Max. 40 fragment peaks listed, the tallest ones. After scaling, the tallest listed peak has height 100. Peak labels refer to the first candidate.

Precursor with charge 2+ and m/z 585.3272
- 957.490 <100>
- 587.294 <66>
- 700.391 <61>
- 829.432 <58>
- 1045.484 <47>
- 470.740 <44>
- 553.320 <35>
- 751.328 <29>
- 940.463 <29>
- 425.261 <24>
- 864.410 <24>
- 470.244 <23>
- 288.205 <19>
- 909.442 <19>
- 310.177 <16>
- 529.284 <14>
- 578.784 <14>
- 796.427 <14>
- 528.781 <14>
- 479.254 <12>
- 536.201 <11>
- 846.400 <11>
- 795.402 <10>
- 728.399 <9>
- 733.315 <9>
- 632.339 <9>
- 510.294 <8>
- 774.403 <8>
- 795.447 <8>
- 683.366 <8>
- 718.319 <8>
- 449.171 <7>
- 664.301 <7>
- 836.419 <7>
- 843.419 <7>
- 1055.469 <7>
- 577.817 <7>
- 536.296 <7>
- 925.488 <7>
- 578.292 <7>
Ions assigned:
y2 +LR: 288.205
y3 +H: 425.261
y4 +Q: 553.320
y5 +F: 700.391
y6 +E: 829.432
y7 +Q: 957.490
y7++: 479.254
y8++ +V: 528.781
y4-NH3: 536.296
y5-NH3: 683.366
y7-NH3: 940.463
y7-H2O++: 470.244
y7-NH3++: 470.740
y8++ M+1: 529.284
Leading candidate: LVQEFQHLR
Match confidence: toss-up, 50%
Alternative assignments: IVQEFQHLR (toss-up, 50%)
Observed mass: 1168.640 Da

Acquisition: Taxon: Adineta vaga. Conditions of this sample: material: whole animal soluble protein extract. Proteins were digested with trypsin. The spectra were recorded on timsTOF Pro.